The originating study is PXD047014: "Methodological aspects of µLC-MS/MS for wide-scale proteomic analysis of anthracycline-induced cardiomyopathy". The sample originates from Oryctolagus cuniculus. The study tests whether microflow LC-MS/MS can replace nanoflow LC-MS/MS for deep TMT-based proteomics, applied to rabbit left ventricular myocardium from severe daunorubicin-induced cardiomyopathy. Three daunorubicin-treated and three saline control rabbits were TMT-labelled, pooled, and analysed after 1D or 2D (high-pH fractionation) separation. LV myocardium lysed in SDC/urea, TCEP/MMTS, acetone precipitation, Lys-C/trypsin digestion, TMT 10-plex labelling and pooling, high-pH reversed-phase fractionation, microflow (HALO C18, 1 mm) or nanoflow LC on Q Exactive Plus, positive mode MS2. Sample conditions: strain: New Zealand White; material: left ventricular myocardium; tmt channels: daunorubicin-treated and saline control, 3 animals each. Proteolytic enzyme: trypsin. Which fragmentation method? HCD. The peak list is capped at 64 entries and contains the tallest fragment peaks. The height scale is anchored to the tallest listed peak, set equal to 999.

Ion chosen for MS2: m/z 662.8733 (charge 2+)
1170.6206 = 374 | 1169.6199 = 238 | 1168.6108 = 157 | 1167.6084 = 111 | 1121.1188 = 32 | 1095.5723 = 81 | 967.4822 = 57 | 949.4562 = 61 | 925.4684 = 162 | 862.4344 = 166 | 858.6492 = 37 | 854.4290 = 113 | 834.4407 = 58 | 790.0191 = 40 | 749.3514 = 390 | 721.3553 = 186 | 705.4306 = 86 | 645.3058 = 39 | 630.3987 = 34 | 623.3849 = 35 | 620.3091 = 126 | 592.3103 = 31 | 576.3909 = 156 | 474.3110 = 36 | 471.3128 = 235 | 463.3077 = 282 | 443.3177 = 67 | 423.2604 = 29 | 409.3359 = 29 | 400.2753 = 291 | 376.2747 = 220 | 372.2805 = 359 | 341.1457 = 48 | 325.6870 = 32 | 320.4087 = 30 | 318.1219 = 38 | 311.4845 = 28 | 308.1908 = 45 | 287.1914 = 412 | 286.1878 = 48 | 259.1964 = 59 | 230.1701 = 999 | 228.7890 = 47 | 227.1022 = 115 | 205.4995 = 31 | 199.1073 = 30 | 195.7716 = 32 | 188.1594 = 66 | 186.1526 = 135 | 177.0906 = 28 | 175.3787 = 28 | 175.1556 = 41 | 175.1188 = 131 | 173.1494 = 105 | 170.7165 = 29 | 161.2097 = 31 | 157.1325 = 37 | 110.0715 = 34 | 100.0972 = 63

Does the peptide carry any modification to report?
Yes - a TMT 6/10/11-plex tag on the N-terminus, methylthio (MMTS) blocking on C4 and a TMT 6/10/11-plex tag on K8.

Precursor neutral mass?
1323.732 Da, obtained as 2 × (m/z − 1.00728).

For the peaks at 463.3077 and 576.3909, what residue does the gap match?
The difference is 113.0832, which corresponds to leucine or isoleucine (L/I), residue mass 113.0841.

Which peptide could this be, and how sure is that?
1. [TMT6plex]-GIAC[Methylthio]EISK[TMT6plex]	almost certain, 99%

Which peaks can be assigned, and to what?
376.2747 y1; 463.3077 y2; 576.3909 y3; 705.4306 y4; 854.4290 y5; 925.4684 y6; 287.1914 b1; 400.2753 b2; 471.3128 b3; 620.3091 b4; 749.3514 b5; 862.4344 b6; 259.1964 a1; 372.2805 a2; 443.3177 a3; 592.3103 a4; 721.3553 a5; 834.4407 a6; 230.1701 intact tag

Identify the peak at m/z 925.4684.
mz=925.4684; ion=y6; description=the last 6 residues (ACEISK), charge 1+